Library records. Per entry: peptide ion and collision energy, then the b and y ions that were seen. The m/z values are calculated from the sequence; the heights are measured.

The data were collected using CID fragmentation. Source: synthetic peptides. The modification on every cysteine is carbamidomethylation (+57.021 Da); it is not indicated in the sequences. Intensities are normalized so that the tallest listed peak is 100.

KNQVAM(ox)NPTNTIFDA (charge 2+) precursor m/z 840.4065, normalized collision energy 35
243.145=1 = b2
352.150=27 = y3
371.204=2 = b3
450.224=3 = b8^2
465.234=5 = y4
470.272=25 = b4
541.309=18 = b5
566.282=12 = y5
608.293=20 = b11^2
664.835=61 = b12^2
680.325=9 = y6
688.345=43 = b6
738.369=99 = b13^2
781.373=6 = y7
795.883=100 = b14^2
802.388=77 = b7
878.425=64 = y8
899.440=3 = b8
992.468=38 = y9
1000.488=20 = b9
1114.531=27 = b10
1139.504=19 = y10
1210.541=36 = y11
1215.579=23 = b11
1309.609=8 = y12
1328.663=85 = b12
1437.668=5 = y13
1475.731=3 = b13

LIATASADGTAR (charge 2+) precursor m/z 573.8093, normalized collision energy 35
175.119=1 = y1
227.175=29 = b2
246.156=4 = y2
298.213=12 = b3
339.164=3 = y7^2
347.204=4 = y3
374.683=1 = y8^2
399.260=14 = b4
404.225=16 = y4
425.207=3 = y9^2
460.725=21 = y10^2
470.297=30 = b5
517.267=5 = y11^2
519.252=27 = y5
557.329=10 = b6
590.289=27 = y6
628.366=9 = b7
677.321=80 = y7
743.393=11 = b8
748.358=35 = y8
800.415=3 = b9
849.406=38 = y9
901.463=2 = b10
920.443=100 = y10
972.500=1 = b11
1033.527=1 = y11

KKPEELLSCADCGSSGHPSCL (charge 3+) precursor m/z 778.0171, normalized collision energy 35
242.150=1 = b4^2
257.197=4 = b2
292.133=9 = y2
354.250=2 = b3
363.213=2 = b6^2
379.165=3 = y3
379.169=3 = y7^2
419.755=4 = b7^2
451.195=3 = y9^2
463.271=2 = b8^2
476.217=36 = y4
483.293=5 = b4
531.211=8 = y10^2
543.287=12 = b9^2
578.805=21 = b10^2
588.724=6 = y11^2
612.335=9 = b5
613.276=7 = y5
624.243=5 = y12^2
636.319=66 = b11^2
670.298=28 = y6
704.258=24 = y13^2
716.334=53 = b12^2
725.419=24 = b6
744.845=25 = b13^2
747.774=34 = y14^2
757.330=52 = y7
788.361=11 = b14^2
804.316=8 = y15^2
831.877=19 = b15^2
838.503=29 = b7
844.362=20 = y8
860.387=9 = b16^2
860.858=9 = y16^2
901.383=50 = y9
925.379=13 = y17^2
925.535=13 = b8
928.917=100 = b17^2
977.443=3 = b18^2
989.901=1 = y18^2
1020.959=31 = b19^2
1038.427=35 = y19^2
1061.414=34 = y10
1085.566=5 = b9
1100.975=13 = b20^2
1102.474=11 = y20^2
1156.603=9 = b10
1176.441=23 = y11
1247.478=12 = y12
1271.630=8 = b11
1407.509=2 = y13
1431.661=1 = b12
1494.541=3 = y14
1607.625=1 = y15
1719.768=1 = b16

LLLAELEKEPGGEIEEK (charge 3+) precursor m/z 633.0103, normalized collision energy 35
227.175=11 = b2
259.645=1 = y4^2
276.155=3 = y2
324.166=1 = y5^2
340.259=4 = b3
405.198=1 = y3
411.297=3 = b4
429.714=52 = y8^2
455.784=1 = b8^2
494.235=1 = y9^2
518.282=3 = y4
520.305=21 = b9^2
540.339=5 = b5
558.283=7 = y10^2
568.832=6 = b10^2
597.342=3 = b11^2
622.804=10 = y11^2
647.325=1 = y5
653.423=3 = b6
679.346=13 = y12^2
690.374=1 = b13^2
704.346=3 = y6
743.867=17 = y13^2
746.917=2 = b14^2
761.368=6 = y7
779.386=14 = y14^2
782.466=6 = b7
811.438=2 = b15^2
835.928=100 = y15^2
858.420=22 = y8
875.959=1 = b16^2
892.470=5 = y16^2
910.561=4 = b8
987.463=1 = y9
1039.603=27 = b9
1115.558=1 = y10

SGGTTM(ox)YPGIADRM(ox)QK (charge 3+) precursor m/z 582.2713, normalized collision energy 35
202.082=2 = b3
275.171=2 = y2
289.658=13 = y4^2
303.130=8 = b4
347.171=1 = y5^2
382.690=2 = y6^2
404.178=2 = b5
422.207=1 = y3
439.232=1 = y7^2
516.269=30 = y9^2
551.213=5 = b6
597.800=35 = y10^2
662.304=1 = b13^2
671.318=44 = y11^2
693.335=1 = y5
714.276=3 = b7
721.842=100 = y12^2
735.821=2 = b14^2
764.372=3 = y6
772.366=34 = y13^2
799.851=3 = b15^2
800.877=47 = y14^2
811.329=1 = b8
829.387=6 = y15^2
868.351=1 = b9
877.456=1 = y7
934.477=1 = y8
981.435=1 = b10
1031.530=1 = y9
1052.472=1 = b11
1167.499=1 = b12
1194.594=1 = y10
1442.677=1 = y12

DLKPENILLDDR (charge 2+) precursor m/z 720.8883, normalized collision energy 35
229.118=1 = b2
290.146=9 = y2
349.179=1 = b6^2
357.213=1 = b3
405.173=1 = y3
454.266=1 = b4
462.263=1 = b8^2
494.259=1 = y8^2
518.257=2 = y4
542.785=6 = y9^2
576.319=1 = b10^2
583.309=1 = b5
606.833=22 = y10^2
631.341=5 = y5
663.375=36 = y11^2
697.352=1 = b6
744.425=2 = y6
810.436=2 = b7
858.468=4 = y7
923.520=3 = b8
987.511=2 = y8
1036.604=3 = b9
1084.563=100 = y9
1151.631=12 = b10
1212.658=1 = y10
1266.658=3 = b11

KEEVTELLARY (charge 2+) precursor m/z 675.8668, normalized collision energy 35
258.145=7 = b2
294.155=1 = b5^2
318.197=1 = y5^2
338.182=9 = y2
387.187=6 = b3
409.219=24 = y3
415.219=1 = b7^2
433.243=1 = y7^2
471.761=1 = b8^2
482.777=1 = y8^2
486.256=11 = b4
507.279=1 = b9^2
522.303=34 = y4
547.298=1 = y9^2
585.330=73 = b10^2
587.304=7 = b5
611.819=1 = y10^2
635.388=42 = y5
716.346=10 = b6
764.430=33 = y6
829.430=15 = b7
865.478=100 = y7
942.514=17 = b8
964.546=45 = y8
1013.551=11 = b9
1093.589=77 = y9
1169.652=3 = b10
1222.631=84 = y10

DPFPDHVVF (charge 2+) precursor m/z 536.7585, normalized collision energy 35
166.086=21 = y1
213.087=9 = b2
251.145=1 = y4^2
265.155=24 = y2
355.151=2 = b6^2
357.184=2 = y6^2
360.155=47 = b3
364.223=2 = y3
404.685=45 = b7^2
430.719=76 = y7^2
454.219=100 = b8^2
457.208=3 = b4
479.245=11 = y8^2
501.282=6 = y4
572.235=2 = b5
616.309=9 = y5
709.294=7 = b6
713.362=93 = y6
808.362=51 = b7
860.430=17 = y7
907.431=52 = b8
957.483=1 = y8

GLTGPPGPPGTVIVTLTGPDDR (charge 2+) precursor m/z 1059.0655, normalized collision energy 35
329.182=1 = b4
405.173=1 = y3
426.235=1 = b5
502.226=4 = y4
523.287=1 = b6
559.247=17 = y5
580.309=4 = b7
593.327=1 = y11^2
660.295=21 = y6
672.362=1 = y13^2
677.362=1 = b8
720.888=1 = y14^2
769.415=9 = y15^2
773.379=11 = y7
774.414=4 = b9
797.925=1 = y16^2
831.436=1 = b10
874.427=29 = y8
894.978=100 = y18^2
923.489=48 = y19^2
932.484=2 = b11
973.495=24 = y9
974.013=24 = y20^2
1030.555=1 = y21^2
1031.552=5 = b12
1086.579=10 = y10
1144.636=7 = b13
1185.647=4 = y11
1243.704=13 = b14
1286.695=2 = y12
1343.717=2 = y13
1344.752=5 = b15
1440.769=8 = y14
1457.836=9 = b16
1537.822=22 = y15
1558.884=9 = b17
1594.844=4 = y16
1615.905=3 = b18
1691.896=9 = y17
1712.958=1 = b19
1788.949=1 = y18
1827.985=3 = b20
1845.970=1 = y19
1943.012=2 = b21
1947.018=1 = y20

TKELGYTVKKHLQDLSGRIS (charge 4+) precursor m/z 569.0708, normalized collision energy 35
180.100=1 = b3^2
216.632=1 = y4^2
219.134=2 = y2
230.150=30 = b2
260.148=1 = y5^2
265.153=1 = b5^2
346.684=1 = b6^2
359.193=21 = b3
374.203=2 = y7^2
375.235=3 = y3
375.872=2 = y10^3
383.561=2 = b10^3
397.208=5 = b7^2
418.570=2 = y11^3
429.247=18 = b11^3
432.257=28 = y4
438.233=6 = y8^2
446.742=2 = b8^2
461.269=14 = y12^3
466.942=8 = b12^3
472.277=10 = b4
494.291=27 = y13^3
494.775=27 = y9^2
509.628=17 = b13^3
519.289=100 = y5
527.974=29 = y14^3
529.298=8 = b5
547.970=72 = b14^3
563.304=1 = y10^2
574.837=4 = b10^2
582.328=8 = y15^3
585.665=65 = b15^3
601.336=74 = y16^3
614.676=16 = b16^3
627.352=25 = y11^2
632.373=58 = y6
633.683=47 = b17^3
643.367=11 = b11^2
685.716=11 = b18^3
691.399=64 = y12^2
692.361=22 = b6
699.909=25 = b12^2
723.411=4 = b19^3
724.743=35 = y19^3
740.933=38 = y13^2
747.400=76 = y7
763.938=24 = b13^2
791.457=42 = y14^2
793.409=9 = b7
821.452=7 = b14^2
872.989=7 = y15^2
875.458=21 = y8
892.477=12 = b8
901.500=32 = y16^2
921.510=1 = b16^2
958.042=1 = y17^2
988.542=7 = y9
1020.572=3 = b9
1022.563=2 = y18^2
1028.071=1 = b18^2
1084.613=1 = b19^2
1086.610=1 = y19^2
1125.601=3 = y10
1148.667=1 = b10
1253.696=1 = y11
1381.791=1 = y12
1398.810=1 = b12

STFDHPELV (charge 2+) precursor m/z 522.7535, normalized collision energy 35
189.087=19 = b2
231.170=12 = y2
336.155=1 = b3
343.151=1 = b6^2
355.179=1 = y6^2
360.213=1 = y3
407.672=3 = b7^2
428.714=13 = y7^2
457.266=21 = y4
464.214=81 = b8^2
479.237=7 = y8^2
588.241=17 = b5
594.325=6 = y5
685.294=1 = b6
709.352=17 = y6
814.337=29 = b7
856.420=76 = y7
927.421=100 = b8
957.468=1 = y8

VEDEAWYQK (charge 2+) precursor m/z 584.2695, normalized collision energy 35
229.118=25 = b2
275.171=3 = y2
344.145=8 = b3
412.701=1 = y6^2
438.235=26 = y3
470.214=1 = y7^2
473.188=9 = b4
534.735=3 = y8^2
544.225=11 = b5
624.314=30 = y4
695.351=23 = y5
730.304=16 = b6
824.394=12 = y6
893.368=6 = b7
939.421=100 = y7
1021.426=12 = b8
1068.463=7 = y8

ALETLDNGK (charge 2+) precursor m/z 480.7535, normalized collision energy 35
147.113=1 = y1
185.128=38 = b2
204.134=2 = y2
217.106=1 = y4^2
273.648=1 = y5^2
314.171=14 = b3
318.177=7 = y3
324.172=1 = y6^2
388.693=13 = y7^2
415.219=11 = b4
433.204=35 = y4
445.235=7 = y8^2
528.303=13 = b5
546.288=20 = y5
643.330=4 = b6
647.336=58 = y6
757.373=2 = b7
776.378=100 = y7
814.394=1 = b8
889.463=1 = y8

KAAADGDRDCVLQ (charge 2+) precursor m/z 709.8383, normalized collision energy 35
200.139=1 = b2
260.160=6 = y2
271.176=1 = b3
315.148=1 = b7^2
342.214=2 = b4
359.229=1 = y3
393.199=1 = b8^2
450.712=1 = b9^2
457.241=14 = b5
514.262=1 = b6
519.260=4 = y4
530.727=5 = b10^2
580.262=23 = b11^2
610.272=1 = y11^2
629.289=9 = b7
634.286=1 = y5
636.804=100 = b12^2
645.791=6 = y12^2
785.390=2 = b8
790.388=11 = y6
900.417=13 = b9
905.415=1 = y7
962.436=29 = y8
1060.448=2 = b10
1077.463=9 = y9
1148.500=6 = y10
1159.516=12 = b11
1219.537=11 = y11
1272.600=15 = b12
1290.574=11 = y12